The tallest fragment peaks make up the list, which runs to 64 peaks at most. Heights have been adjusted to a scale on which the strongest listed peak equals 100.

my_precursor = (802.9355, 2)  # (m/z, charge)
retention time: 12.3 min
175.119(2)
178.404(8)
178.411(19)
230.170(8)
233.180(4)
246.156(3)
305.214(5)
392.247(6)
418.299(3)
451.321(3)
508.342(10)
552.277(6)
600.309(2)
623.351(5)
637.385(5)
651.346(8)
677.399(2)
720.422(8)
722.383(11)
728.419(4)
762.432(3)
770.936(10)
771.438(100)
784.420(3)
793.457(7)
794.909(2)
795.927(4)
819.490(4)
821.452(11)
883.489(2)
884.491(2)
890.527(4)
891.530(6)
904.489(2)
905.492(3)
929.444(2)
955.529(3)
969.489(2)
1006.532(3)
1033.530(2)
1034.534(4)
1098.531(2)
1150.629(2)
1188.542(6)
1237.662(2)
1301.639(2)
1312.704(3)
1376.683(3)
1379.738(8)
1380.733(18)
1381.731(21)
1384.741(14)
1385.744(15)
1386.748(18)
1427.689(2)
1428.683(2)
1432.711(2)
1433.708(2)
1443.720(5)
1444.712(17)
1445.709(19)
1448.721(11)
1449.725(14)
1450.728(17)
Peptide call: (tmtpro)-SC(cam)VAVM(ox)EGK(tmtpro) - strong, 90%
Molecular formula: C55[13C]14H119N13[15N]4O21S2; Calculated monoisotopic mass: 1603.8559 Da; Mass error: +0.3 ppm; Cleavages seen: 8 of 8; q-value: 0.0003; Protein match: Stress-70 protein, mitochondrial (HSPA9, P38646); Protein positions: 65-73; Protein's organism: Homo sapiens; Observed mass: 1603.856 Da
Peak labels:
821.452 b5
722.383 b4
508.342 y2
770.936 prec-CH4SO++
720.422 y4-CH4SO
651.346 b3
793.457 a5
552.277 b2
392.247 b1
623.351 a3
305.214 tag ion
637.385 y3
819.490 y5-CH4SO
890.527 y6-CH4SO
784.420 y4
451.321 y1
1033.530 b7-CH4SO
904.489 b6-CH4SO
883.489 y5

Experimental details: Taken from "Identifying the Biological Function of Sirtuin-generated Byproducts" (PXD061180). Sample from Homo sapiens. Recorded for this sample: strain: HCT116; material: cell lysate; extract: soluble fraction after 48-58 °C heat gradient; multiplexed treatments: water control, O-acetyl-ADP-ribose, ADP-ribose, nicotinamide, NAD, AMP (1 mM each). Cleavage enzyme: trypsin. Spectra were acquired by HCD fragmentation; the instrument was Orbitrap Fusion Lumos.